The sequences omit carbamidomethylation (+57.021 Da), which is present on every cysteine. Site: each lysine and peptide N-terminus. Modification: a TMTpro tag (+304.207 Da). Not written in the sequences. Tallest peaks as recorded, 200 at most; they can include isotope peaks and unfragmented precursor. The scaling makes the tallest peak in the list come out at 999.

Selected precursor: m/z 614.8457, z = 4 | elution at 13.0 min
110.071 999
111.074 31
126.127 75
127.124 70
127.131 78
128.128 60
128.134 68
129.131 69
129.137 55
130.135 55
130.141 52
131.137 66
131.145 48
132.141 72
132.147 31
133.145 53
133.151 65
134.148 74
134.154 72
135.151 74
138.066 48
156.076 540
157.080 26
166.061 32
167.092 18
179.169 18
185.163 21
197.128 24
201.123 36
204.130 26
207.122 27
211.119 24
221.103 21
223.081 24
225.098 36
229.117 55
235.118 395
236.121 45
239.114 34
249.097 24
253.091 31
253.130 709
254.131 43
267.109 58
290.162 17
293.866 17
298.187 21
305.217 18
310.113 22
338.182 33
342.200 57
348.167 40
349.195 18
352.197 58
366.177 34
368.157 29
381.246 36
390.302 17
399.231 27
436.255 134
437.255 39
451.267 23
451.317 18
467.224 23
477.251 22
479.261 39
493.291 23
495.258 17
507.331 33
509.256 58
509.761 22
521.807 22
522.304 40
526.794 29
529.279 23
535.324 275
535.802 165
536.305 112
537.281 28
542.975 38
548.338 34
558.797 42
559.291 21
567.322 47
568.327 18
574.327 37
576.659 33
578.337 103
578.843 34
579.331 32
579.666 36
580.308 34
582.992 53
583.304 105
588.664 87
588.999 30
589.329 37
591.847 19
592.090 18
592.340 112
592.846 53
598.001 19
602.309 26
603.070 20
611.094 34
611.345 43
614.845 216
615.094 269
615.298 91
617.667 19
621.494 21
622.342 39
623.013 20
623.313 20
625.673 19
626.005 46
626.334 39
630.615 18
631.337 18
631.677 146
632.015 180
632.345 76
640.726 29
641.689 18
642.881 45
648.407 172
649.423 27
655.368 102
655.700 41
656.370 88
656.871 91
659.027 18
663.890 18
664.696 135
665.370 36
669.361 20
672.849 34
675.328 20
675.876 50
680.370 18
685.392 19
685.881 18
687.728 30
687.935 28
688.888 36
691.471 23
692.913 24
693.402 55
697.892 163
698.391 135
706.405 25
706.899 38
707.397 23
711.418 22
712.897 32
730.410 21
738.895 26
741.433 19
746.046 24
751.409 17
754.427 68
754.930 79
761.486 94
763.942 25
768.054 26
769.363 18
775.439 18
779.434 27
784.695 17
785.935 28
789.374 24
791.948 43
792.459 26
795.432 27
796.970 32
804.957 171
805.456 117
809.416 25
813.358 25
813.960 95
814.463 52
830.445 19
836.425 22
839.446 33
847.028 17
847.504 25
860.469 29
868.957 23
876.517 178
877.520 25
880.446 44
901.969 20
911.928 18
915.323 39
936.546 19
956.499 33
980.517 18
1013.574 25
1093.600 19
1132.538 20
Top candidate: MVIIDHGLQTLTHEVIVPH - 99%
Mods: only the fixed ones | Elemental formula: C105[13C]7H183N27[15N]2O30S | Monoisotopic mass: 2455.3582 Da | Error: -1.8 ppm | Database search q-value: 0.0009 | Observed mass: 2455.354 Da | Termini: one end was not made by the enzyme
Peak identities: imm. H 110.071 | imm. H 13C 111.074 | tag reporter 126.127 | tag reporter 127.124 | tag reporter 127.131 | tag reporter 128.128 | tag reporter 128.134 | tag reporter 129.131 | tag reporter 129.137 | tag reporter 130.135 | tag reporter 130.141 | tag reporter 131.137 | tag reporter 131.145 | tag reporter 132.141 | tag reporter 132.147 | tag reporter 133.145 | tag reporter 133.151 | tag reporter 134.148 | tag reporter 134.154 | tag reporter 135.151 | y_1-H2O 138.066 | y_1 156.076 | y_1 13C 157.080 | int(VP) 197.128 | int(ID-CO) 201.123 | int(TH-CO) 211.119 | int(TH-H2O) 221.103 | int(DH-CO) 225.098 | int(ID) 229.117 | y_2-H2O 235.118 | y_2-H2O 13C 236.121 | int(TH) 239.114 | int(HE-H2O) 249.097 | int(DH) 253.091 | y_2 253.130 | y_2 13C 254.131 | int(HE) 267.109 | int(DHG) 310.113 | int(IID) 342.200 | y_3 352.197 | int(IDH) 366.177 | int(THE) 368.157 | b_1 436.255 | b_1 13C 437.255 | int(THEV) 467.224 | int(IIDH) 479.261 | a_2 507.331 | b_7-H2O 2+ 526.794 | b_2 535.324 | b_7 2+ 535.802 | b_7 2+ 13C 536.305 | b_13 3+ 588.664 | b_13 3+ 13C 588.999 | b_13 3+ 13C2 589.329 | b_8 2+ 592.340 | b_8 2+ 13C 592.846 | parent 4+ 614.845 | parent 4+ 13C 615.094 | b_14 3+ 631.677 | b_14 3+ 13C 632.015 | b_14 3+ 13C2 632.345 | b_3 648.407 | b_15 3+ 664.696 | b_10-H2O 2+ 697.892 | b_10-H2O 2+ 13C 698.391 | b_10 2+ 706.899 | b_10 2+ 13C 707.397 | b_11-H2O 2+ 754.427 | b_11-NH3 2+ 754.930 | b_4 761.486 | b_12-H2O 2+ 804.957 | b_12-H2O 2+ 13C 805.456 | b_12 2+ 813.960 | b_12 2+ 13C 814.463 | y_7 830.445 | y_15-H2O 2+ 839.446 | b_5 876.517 | b_5 13C 877.520 | b_6 1013.574

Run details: Sample from Homo sapiens. Conditions of this sample: run type: fraction series; material: spinal cord tissue; extract: high-pH reversed-phase peptide fraction; fraction: 06. Proteins were proteolysed with trypsin. The spectra come from Orbitrap Astral, and fragmentation was by HCD.